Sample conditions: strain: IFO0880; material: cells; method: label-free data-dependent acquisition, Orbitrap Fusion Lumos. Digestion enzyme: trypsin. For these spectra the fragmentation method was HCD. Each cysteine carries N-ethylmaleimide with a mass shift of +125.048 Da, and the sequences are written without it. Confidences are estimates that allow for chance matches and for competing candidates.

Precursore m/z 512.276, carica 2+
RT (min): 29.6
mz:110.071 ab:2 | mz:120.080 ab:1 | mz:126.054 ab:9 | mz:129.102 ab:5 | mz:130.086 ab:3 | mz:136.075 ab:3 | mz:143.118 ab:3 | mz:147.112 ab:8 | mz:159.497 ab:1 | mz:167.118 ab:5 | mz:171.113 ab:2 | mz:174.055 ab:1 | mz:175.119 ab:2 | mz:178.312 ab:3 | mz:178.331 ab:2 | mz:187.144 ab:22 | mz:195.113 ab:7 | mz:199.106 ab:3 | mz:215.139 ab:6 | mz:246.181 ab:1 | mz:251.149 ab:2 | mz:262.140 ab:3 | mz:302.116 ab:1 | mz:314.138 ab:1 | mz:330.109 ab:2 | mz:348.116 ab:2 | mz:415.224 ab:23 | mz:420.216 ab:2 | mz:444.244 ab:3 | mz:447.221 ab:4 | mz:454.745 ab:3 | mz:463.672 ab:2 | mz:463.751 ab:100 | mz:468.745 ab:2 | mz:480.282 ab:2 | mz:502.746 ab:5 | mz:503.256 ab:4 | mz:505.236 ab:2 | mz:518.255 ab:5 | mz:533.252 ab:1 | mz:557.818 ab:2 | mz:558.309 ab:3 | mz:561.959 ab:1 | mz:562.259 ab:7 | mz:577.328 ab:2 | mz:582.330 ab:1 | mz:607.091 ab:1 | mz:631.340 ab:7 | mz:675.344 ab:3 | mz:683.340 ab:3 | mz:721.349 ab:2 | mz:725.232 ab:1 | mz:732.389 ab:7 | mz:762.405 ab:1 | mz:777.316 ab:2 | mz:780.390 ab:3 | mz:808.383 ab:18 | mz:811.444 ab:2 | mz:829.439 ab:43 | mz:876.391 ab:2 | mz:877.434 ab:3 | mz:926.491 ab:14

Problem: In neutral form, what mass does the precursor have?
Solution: Multiplying (m/z − 1.00728) by 2 gives a neutral mass of 1022.537 Da.

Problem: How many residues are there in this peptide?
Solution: 10 residues in total.

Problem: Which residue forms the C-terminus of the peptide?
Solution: Lysine (K).

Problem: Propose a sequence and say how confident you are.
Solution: PPPTLAGQDK
Confidence in the match: confident

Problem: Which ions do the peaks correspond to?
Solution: 147.112 -> y1 +K; 262.140 -> y2 +D; 447.221 -> y4 +GQ; 518.255 -> y5 +A; 631.340 -> y6 +L; 732.389 -> y7 +T; 829.439 -> y8 +P; 415.224 -> y8(2+); 926.491 -> y9 +P; 463.751 -> y9(2+); 195.113 -> b2 +PP; 577.328 -> b6; 762.405 -> b8 +GQ; 877.434 -> b9 +D; 129.102 -> y1-H2O; 130.086 -> y1-NH3; 454.745 -> y9-H2O(2+); 167.118 -> a2; 171.113 -> int. PT-CO; 187.144 -> int. TL-CO; 199.106 -> int. PT; 215.139 -> int. TL; 480.282 -> int. PPTLA

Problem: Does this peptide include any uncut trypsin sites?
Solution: No.

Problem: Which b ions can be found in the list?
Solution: b2, b6, b8 and b9.

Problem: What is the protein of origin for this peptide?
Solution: ATP-dependent RNA helicase (FGENESH: predicted gene_13.221, A0A0K3CPZ5, Rhodotorula toruloides), residues 267 to 276.